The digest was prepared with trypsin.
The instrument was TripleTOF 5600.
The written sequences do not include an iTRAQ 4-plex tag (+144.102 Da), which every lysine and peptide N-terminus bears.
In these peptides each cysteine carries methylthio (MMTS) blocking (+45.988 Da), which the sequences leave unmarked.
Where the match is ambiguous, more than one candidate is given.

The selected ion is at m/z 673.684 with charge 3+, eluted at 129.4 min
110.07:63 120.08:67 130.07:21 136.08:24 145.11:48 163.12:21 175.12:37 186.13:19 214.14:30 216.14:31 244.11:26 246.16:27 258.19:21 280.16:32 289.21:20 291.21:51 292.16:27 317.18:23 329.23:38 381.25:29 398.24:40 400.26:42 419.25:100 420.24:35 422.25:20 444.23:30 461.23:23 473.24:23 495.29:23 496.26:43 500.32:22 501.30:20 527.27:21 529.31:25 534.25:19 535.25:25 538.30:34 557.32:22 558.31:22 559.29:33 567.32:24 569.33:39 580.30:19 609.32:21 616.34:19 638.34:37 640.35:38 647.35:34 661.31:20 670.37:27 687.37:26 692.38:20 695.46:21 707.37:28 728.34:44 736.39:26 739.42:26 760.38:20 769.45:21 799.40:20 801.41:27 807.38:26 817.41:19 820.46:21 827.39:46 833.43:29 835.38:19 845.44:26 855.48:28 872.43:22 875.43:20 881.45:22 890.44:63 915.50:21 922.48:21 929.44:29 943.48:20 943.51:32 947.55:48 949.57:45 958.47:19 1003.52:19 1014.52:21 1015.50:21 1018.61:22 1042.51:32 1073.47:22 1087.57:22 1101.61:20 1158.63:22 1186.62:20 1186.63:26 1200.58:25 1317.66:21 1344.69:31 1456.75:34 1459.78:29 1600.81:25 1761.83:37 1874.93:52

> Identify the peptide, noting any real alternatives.
- LEGDREATLGWIDIMR: 99%

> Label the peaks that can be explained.
  145.11 cleaved tag
  175.12 y1
  258.19 b1
  419.25 y3
  559.29 b4
  647.35 y5
  827.39 b6-NH3
  833.43 y6
  872.43 y7-H2O
  881.45 y15 2+
  890.44 y7
  1003.52 y8
  1087.57 y9-NH3
  1158.63 a10
  1186.62 b10
  1600.81 b13
  1761.83 y15

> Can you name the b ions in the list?
b1, b4, b10 and b13.

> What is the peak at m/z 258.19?
m/z 258.19, ion b1, the first residue (L), charge 1+.